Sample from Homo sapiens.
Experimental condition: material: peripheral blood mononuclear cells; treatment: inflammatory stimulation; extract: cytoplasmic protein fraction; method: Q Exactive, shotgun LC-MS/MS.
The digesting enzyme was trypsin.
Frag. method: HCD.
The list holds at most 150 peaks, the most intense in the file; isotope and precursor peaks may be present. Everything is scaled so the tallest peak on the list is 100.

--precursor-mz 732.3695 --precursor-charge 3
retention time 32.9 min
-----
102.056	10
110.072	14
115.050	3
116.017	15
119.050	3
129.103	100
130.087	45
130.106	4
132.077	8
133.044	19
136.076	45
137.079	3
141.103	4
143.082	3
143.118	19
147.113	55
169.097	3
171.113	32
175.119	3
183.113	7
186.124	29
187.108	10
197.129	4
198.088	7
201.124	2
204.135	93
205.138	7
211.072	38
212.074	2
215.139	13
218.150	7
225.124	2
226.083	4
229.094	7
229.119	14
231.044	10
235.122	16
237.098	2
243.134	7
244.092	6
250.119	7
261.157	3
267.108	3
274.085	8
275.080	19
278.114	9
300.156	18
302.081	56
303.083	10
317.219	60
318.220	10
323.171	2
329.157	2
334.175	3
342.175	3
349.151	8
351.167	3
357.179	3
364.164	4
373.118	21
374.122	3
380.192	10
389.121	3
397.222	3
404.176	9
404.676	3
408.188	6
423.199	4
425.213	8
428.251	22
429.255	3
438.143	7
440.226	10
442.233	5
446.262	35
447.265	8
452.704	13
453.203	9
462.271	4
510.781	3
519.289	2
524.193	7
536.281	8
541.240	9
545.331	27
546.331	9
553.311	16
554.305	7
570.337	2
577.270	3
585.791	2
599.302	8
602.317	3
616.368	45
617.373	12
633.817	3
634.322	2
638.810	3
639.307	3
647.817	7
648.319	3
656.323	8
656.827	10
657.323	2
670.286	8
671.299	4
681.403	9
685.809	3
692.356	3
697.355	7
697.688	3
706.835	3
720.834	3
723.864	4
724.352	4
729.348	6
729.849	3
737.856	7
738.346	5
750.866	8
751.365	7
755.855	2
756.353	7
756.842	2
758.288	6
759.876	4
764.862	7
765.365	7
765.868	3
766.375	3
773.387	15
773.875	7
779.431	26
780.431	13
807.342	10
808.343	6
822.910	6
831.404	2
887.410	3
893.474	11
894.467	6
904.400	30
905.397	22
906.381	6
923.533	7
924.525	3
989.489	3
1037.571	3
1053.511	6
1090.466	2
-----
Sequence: [Carbamyl]-LGANMKKLENC[Carbamidomethyl]NYAVELGK
Posterior probability: 0.98
PTMs: carbamylation on the N-terminus and carbamidomethylation on C11
Molecular formula: C93H155N27O30S2
Calculated mass: 2194.0875 Da
Mass error: -0.4 ppm
Intensity explained: 55%
Backbone bonds with an ion: 9 of 18
Observed mass: 2194.087 Da
Matched peaks: 102.06 Imm-E | 129.10 a(1) | 130.09 y(1)-NH3 | 130.11 a(1) iso1 | 133.04 Imm-C(cam) | 136.08 Imm-Y | 137.08 Imm-Y iso1 | 143.12 internal AV-CO | 147.11 y(1) | 171.11 internal AV | 186.12 a(2) | 187.11 y(2)-NH3 | 201.12 internal VE-CO | 204.14 y(2) | 205.14 y(2) iso1 | 215.14 internal LE-CO | 225.12 internal LE-H2O | 226.08 internal EN-H2O | 229.12 internal VE | 243.13 internal LE | 244.09 internal EN | 250.12 internal NY-CO | 275.08 internal NC[Carbamidomethyl] | 278.11 internal NY | 300.16 internal AVE | 317.22 y(3) | 318.22 y(3) iso1 | 334.18 internal YAV | 349.15 internal NYA | 357.18 internal LEN | 389.12 internal NC[Carbamidomethyl]N | 428.25 y(4)-H2O | 429.26 y(4)-H2O iso1 | 438.14 internal C[Carbamidomethyl]NY | 446.26 y(4) | 447.27 y(4) iso1 | 545.33 y(5) | 546.33 y(5) iso1 | 616.37 y(6) | 617.37 y(6) iso1 | 779.43 y(7) | 780.43 y(7) iso1 | 893.47 y(8) | 1053.51 y(9)